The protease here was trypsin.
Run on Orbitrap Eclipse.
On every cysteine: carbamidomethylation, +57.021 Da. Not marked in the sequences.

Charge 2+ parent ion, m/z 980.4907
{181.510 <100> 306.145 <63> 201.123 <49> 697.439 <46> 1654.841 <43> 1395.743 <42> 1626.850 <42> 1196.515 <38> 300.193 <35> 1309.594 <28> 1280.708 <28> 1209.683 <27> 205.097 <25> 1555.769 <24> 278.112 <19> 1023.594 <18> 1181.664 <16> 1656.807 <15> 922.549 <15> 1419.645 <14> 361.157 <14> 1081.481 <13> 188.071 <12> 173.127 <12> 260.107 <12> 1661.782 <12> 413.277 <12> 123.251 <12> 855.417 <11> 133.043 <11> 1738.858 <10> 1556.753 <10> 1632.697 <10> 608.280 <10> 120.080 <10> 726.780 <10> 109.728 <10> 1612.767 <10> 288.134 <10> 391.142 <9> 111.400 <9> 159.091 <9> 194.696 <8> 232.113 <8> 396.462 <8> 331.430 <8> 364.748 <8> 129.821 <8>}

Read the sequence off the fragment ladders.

The 2+ precursor at m/z 980.4907 corresponds to a neutral mass of 1958.967 Da.

From a start of water plus a proton (19.018), the y ions read from the C-terminal end:
y1 205.097: +186.079 = W
y2 306.145: +101.048 = T
y ion 1419.645: +1113.500 = a gap (residues unknown)
The whole peptide (MH+) lies 540.33 above the last y ion, matching a gap (residues unknown)

Reading the b ions from the N-terminus, with a proton (1.007) as the start:
b2 201.123: +200.116 = possibly L/I + S, or T + V (order not shown)
b3 300.193: +99.070 = V
b4 413.277: +113.084 = L/I
b6 697.439: +284.162 = possibly Q + R (order not shown)
b8 922.549: +225.110 = possibly P + Q (order not shown)
b9 1023.594: +101.045 = T
b10 1209.683: +186.089 = W
b11 1280.708: +71.025 = A
b12 1395.743: +115.035 = D
b13 1555.769: +160.026 = C(+57.02)
b14 1654.841: +99.072 = V
Last b -> MH+ - H2O (whole peptide): 287.12 = possibly M + R, or T + W (order not shown)

Between the cleavages of b 413.277 and y 1419.645, by the precursor mass: 128.06 = Q
Between the cleavages of b 697.439 and y 1419.645, by the precursor mass: 156.10 = R

From these steps alone: {200.116}VLQR{225.110}TWADCVTW. Any L could be I.

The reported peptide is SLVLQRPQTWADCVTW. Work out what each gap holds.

Gap 200.116 -> SL (200.116)
Gap 225.110 -> PQ (225.111)
The peptide's calculated mass is 1958.967 Da.

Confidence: 99%
Matched peaks: 306.145 y2; 201.123 b2; 697.439 b6; 1654.841 b14; 1395.743 b12; 1626.850 a14; 300.193 b3; 1280.708 b11; 1209.683 b10; 205.097 y1; 1555.769 b13; 1023.594 b9; 922.549 b8; 1419.645 y11; 361.157 internal CVT; 173.127 a2; 260.107 internal CV; 413.277 b4; 133.043 Imm-C(cam); 1738.858 b15-NH3; 288.134 y2-H2O; 159.091 Imm-W; 232.113 internal CV-CO